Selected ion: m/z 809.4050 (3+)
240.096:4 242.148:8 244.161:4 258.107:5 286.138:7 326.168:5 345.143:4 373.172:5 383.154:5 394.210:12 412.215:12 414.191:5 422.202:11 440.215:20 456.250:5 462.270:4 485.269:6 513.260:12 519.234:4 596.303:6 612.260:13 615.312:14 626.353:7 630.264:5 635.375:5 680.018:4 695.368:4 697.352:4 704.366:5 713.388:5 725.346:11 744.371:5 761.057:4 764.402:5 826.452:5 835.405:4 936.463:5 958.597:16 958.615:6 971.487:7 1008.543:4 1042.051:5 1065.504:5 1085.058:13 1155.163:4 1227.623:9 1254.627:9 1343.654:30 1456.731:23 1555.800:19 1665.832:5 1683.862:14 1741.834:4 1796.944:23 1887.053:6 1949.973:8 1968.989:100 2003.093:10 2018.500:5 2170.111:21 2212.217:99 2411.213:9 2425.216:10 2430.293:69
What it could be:
1) EQSIGDIQVLN[Deamidated]GYFVHYFAPK - medium
Observed mass: 2425.193 Da
Ions assigned: 462.270 y4; 1008.543 y8; 1343.654 y11; 1456.731 y12; 1555.800 y13; 1683.862 y14; 1796.944 y15; 1968.989 y17; 1085.058 y19 2+; 258.107 b2; 345.143 b3; 240.096 b2-H2O; 440.215 b4-H2O; 612.260 b6-H2O; 725.346 b7-H2O; 373.172 SIGD internal; 456.250 DIQV internal; 519.234 HYFA internal

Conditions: The material is from Homo sapiens. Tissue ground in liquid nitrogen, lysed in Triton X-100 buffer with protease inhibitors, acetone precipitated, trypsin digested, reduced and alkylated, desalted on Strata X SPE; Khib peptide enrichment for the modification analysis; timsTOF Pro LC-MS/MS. Digest: trypsin. Instrument for these spectra: timsTOF Pro. The software merged each recognised isotope cluster into one peak at charge 1.